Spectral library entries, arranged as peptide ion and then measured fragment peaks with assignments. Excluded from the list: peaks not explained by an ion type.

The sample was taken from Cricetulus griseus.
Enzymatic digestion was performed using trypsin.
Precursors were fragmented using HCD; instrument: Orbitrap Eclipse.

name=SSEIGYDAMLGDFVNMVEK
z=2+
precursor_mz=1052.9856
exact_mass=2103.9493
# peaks
157.06;150(b2-H2O) 175.07;117(b2) 215.14;114(EI-CO internal) 229.12;70(VE internal)
243.13;101(EI internal) 258.15;147(y2-H2O) 276.16;188(y2) 286.10;703(b3-H2O)
304.11;600(b3) 318.11;67(DAM internal) 330.17;81(SEI internal) 336.12;78(GYD internal)
345.16;70(VNM internal) 375.22;172(y3) 389.20;125(a4) 417.20;118(b4)
449.20;153(IGYD internal) 456.21;78(b5-H2O) 474.22;113(b5) 506.27;118(y4)
619.27;71(b6-H2O) 620.31;343(y5) 719.37;188(y6) 734.30;66(b7-H2O)
805.34;80(b8-H2O) 823.35;106(b8) 866.44;291(y7) 936.38;67(b9-H2O)
954.39;66(b9) 981.48;233(y8) 1038.49;999(y9) 1151.58;637(y10)
1282.62;371(y11) 1283.62;381(y11 13C) 1353.66;392(y12) 1468.68;498(y13)
1631.74;182(y14) 1688.77;333(y15) 1689.77;482(y15 13C)
Confidence: 99%

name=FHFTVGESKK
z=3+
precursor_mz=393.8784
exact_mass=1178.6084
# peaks
110.07;225(imm H) 120.08;671(imm F) 129.10;756(y1-H2O) 130.09;116(y1-NH3)
147.11;205(y1) 159.08;70(GE-CO internal) 173.13;60(TV-CO internal) 181.62;53(y3^2+)
187.07;89(GE internal) 198.12;89(SK-H2O internal) 201.12;34(TV internal) 216.13;404(SK internal)
221.13;102(FT-CO internal) 231.11;44(FT-H2O internal) 237.14;97(y4-H2O^2+) 249.12;61(FT internal)
257.14;209(a2) 257.20;33(y2-H2O) 274.66;161(y5^2+) 275.21;125(y2)
285.13;951(b2) 344.23;39(y3-H2O) 344.85;49(y9^3+) 362.24;402(y3)
368.17;39(HFT-H2O internal) 386.18;105(HFT internal) 402.20;35(GESK internal) 432.20;431(b3)
473.27;81(y4-H2O) 491.28;123(y4) 505.26;37(a4) 515.24;302(b4-H2O)
530.29;113(y5-H2O) 533.25;443(b4) 548.30;999(y5) 647.37;171(y6)
748.42;102(y7)
Confidence: 99%